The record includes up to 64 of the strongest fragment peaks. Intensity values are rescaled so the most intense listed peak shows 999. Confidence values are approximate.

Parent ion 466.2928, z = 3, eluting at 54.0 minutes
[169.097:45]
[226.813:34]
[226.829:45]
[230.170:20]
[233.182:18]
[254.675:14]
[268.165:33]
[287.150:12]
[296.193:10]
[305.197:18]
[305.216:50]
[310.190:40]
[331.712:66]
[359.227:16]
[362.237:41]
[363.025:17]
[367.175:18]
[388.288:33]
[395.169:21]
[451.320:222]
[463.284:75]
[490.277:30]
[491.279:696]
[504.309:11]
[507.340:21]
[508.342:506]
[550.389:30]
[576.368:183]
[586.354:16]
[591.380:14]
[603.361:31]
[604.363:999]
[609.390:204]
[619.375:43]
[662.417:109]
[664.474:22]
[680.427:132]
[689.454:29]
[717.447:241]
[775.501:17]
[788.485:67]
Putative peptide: [TMTpro]-GEIIATGK[TMTpro]
How sure: confident
Modifications: a TMTpro tag on the N-terminus and a TMTpro tag on K8
Molecular formula: C50[13C]14H111N11[15N]4O18
Error: -1.2 ppm
Share of listed intensity explained: 87%
Protein match: Co-chaperonin GroES (groES, Q6MRI2)
Measured neutral mass: 1395.857 Da
Stretches of unproven order: none
Ion assignments:
[169.097:45] unassigned
[226.813:34] unassigned
[226.829:45] unassigned
[230.170:20] unassigned
[233.182:18] unassigned
[254.675:14] y2^2+
[268.165:33] unassigned
[287.150:12] unassigned
[296.193:10] y3-H2O^2+
[305.197:18] y3^2+
[305.216:50] cleaved tag
[310.190:40] unassigned
[331.712:66] y4-H2O^2+
[359.227:16] unassigned
[362.237:41] b1
[363.025:17] unassigned
[367.175:18] unassigned
[388.288:33] unassigned
[395.169:21] unassigned
[451.320:222] y1
[463.284:75] a2
[490.277:30] unassigned
[491.279:696] b2
[504.309:11] unassigned
[507.340:21] unassigned
[508.342:506] y2
[550.389:30] unassigned
[576.368:183] a3
[586.354:16] b3-H2O
[591.380:14] y3-H2O
[603.361:31] unassigned
[604.363:999] b3
[609.390:204] y3
[619.375:43] unassigned
[662.417:109] y4-H2O
[664.474:22] unassigned
[680.427:132] y4
[689.454:29] a4
[717.447:241] b4
[775.501:17] y5-H2O
[788.485:67] b5

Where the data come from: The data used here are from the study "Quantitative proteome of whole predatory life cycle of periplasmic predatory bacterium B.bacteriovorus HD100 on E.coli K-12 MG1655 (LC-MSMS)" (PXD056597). The biological material was derived from Bdellovibrio bacteriovorus HD100. Conditions of this sample: strain: HD100 and K-12 MG1655; material: cell pellet; genotype: wild type; medium: Ca/HEPES buffer. The peptides result from digestion with trypsin. Tandem mass spectra were obtained on Orbitrap Fusion Lumos.